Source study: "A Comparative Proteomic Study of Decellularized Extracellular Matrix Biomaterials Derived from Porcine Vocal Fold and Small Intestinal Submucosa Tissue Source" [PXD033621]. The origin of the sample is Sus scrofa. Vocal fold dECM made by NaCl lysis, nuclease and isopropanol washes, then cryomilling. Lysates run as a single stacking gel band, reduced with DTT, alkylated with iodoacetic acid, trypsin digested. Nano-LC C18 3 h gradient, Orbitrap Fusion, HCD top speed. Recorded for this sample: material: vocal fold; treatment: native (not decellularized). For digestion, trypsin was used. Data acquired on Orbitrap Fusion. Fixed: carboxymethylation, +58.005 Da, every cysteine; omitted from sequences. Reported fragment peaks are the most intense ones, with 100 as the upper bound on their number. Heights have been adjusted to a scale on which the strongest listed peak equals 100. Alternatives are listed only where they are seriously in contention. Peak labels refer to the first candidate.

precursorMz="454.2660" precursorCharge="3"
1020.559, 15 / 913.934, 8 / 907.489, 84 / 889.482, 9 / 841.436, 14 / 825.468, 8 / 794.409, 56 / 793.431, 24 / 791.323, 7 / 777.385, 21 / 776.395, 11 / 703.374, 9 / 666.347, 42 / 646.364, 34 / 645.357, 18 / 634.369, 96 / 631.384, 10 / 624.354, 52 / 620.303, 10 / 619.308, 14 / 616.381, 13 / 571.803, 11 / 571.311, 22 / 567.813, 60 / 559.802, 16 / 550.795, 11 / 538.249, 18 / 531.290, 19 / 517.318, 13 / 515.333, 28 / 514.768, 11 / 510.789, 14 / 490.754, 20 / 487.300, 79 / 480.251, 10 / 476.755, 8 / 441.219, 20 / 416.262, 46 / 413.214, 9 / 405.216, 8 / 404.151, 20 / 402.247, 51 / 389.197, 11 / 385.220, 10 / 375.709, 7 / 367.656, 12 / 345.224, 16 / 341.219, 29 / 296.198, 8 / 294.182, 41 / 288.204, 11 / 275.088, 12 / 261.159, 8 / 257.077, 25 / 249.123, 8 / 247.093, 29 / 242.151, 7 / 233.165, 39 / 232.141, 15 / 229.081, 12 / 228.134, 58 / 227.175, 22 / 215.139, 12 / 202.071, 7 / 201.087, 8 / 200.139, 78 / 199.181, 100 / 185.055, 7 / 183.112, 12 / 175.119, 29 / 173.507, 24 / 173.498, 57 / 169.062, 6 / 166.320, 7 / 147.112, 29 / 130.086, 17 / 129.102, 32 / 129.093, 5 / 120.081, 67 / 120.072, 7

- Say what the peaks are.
  y(1) = 147.112, y(2) = 294.182, y(4) = 538.249, y(5) = 666.347, y(6) = 794.409, y(7) = 907.489, y(8) 2+ = 510.789, y(9) 2+ = 567.813, y(10) 2+ = 624.354, b(2) = 227.175, b(3) = 341.219, y(1)-H2O = 129.102, y(1)-NH3 = 130.086, y(3)-H2O = 405.216, y(6)-H2O = 776.395, y(6)-NH3 = 777.385, y(6)-NH3 2+ = 389.197, y(7)-H2O = 889.482, a(2) = 199.181, Imm-F = 120.081

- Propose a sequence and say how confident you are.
  LLNLLQKDEFK
Conf.: almost certain, 99%

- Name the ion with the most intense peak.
  For m/z 199.181, the assignment is a(2): the first 2 residues (LL), charge 1+, minus CO.

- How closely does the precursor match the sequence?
  The theoretical value, m/z 454.2660, yields a relative error of 0.0 ppm.